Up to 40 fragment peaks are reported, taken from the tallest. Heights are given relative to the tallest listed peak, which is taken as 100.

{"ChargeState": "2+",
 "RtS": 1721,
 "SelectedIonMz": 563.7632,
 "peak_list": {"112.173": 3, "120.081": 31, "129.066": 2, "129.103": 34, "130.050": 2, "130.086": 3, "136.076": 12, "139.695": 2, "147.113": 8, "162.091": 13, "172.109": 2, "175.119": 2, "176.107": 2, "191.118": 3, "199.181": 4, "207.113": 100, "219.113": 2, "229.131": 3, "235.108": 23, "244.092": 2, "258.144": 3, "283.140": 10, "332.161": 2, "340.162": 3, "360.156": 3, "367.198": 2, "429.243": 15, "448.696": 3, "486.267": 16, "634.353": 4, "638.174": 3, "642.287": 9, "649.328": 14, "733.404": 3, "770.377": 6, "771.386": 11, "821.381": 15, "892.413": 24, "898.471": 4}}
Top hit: SFAGDYGPGQK
Confidence in the match: 0.99
Alternative assignments: none close
Mods: none
Chemical formula: C50H71N13O17
Precursor error: +2.4 ppm
Share of listed intensity explained: 79%
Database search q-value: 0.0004
Measured neutral mass: 1125.512 Da
Residues the ladder does not order: S1-F2, G4-D5, P8-Q10
Ion assignments:
| m/z | ion |
|---|---|
| 147.113 | y1 |
| 429.243 | y4 |
| 486.267 | y5 |
| 649.328 | y6 |
| 821.381 | y8 |
| 892.413 | y9 |
| 235.108 | b2 |
| 129.103 | y1-H2O |
| 130.086 | y1-NH3 |
| 258.144 | y2-NH3 |
| 207.113 | a2 |
| 129.066 | internal AG |
| 191.118 | internal FA-CO |
| 219.113 | internal FA |
| 244.092 | internal AGD |
| 283.140 | internal PGQ |
| 340.162 | internal GPGQ |
| 120.081 | imm. F |
| 136.076 | imm. Y |

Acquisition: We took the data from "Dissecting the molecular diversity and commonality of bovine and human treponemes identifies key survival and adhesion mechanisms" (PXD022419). Sample details: organism: Treponema pedis; material: cell pellet. The proteins underwent trypsin digestion. MS/MS acquired on Q Exactive.